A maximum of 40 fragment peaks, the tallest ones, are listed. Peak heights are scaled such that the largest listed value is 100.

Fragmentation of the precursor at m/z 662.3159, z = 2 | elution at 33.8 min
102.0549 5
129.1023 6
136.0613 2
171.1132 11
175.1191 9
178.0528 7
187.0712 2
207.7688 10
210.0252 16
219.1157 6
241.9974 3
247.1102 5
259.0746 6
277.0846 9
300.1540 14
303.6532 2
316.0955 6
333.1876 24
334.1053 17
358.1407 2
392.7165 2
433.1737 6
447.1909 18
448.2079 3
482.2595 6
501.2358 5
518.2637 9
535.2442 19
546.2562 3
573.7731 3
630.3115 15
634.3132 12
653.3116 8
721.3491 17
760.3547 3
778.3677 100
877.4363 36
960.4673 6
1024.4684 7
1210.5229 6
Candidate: LGEM(ox)VGSVSDGTR
Probability: 0.99
Modifications: oxidation on M4
Formula: C52H90N16O22S
Calculated mass: 1322.6136 Da
Intensity explained: 87%
Protein's organism: Amycolatopsis mediterranei
Order not shown by the fragments: G11-T12
Peak labels: 175.1191 y1 | 333.1876 y3 | 448.2079 y4 | 535.2442 y5 | 634.3132 y6 | 721.3491 y7 | 778.3677 y8 | 877.4363 y9 | 1024.4684 y10 | 1210.5229 y12 | 171.1132 b2 | 300.1540 b3 | 447.1909 b4 | 546.2562 b5 | 760.3547 y8-H2O | 960.4673 y10-CH4SO | 482.2595 b5-CH4SO | 518.2637 a5 | 630.3115 p-CH4SO++ | 653.3116 p-H2O++ | 187.0712 internal-GE | 219.1157 internal-M(ox)V-CO | 247.1102 internal-M(ox)V | 259.0746 internal-EM(ox)-H2O | 277.0846 internal-EM(ox) | 316.0955 internal-GEM(ox)-H2O | 334.1053 internal-GEM(ox) | 433.1737 internal-GEM(ox)V | 102.0549 immonium E

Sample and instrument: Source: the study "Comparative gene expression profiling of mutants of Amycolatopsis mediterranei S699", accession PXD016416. Organism: Amycolatopsis mediterranei S699. The sample: material: cells. Protein digestion was performed with trypsin. Spectra from Q Exactive.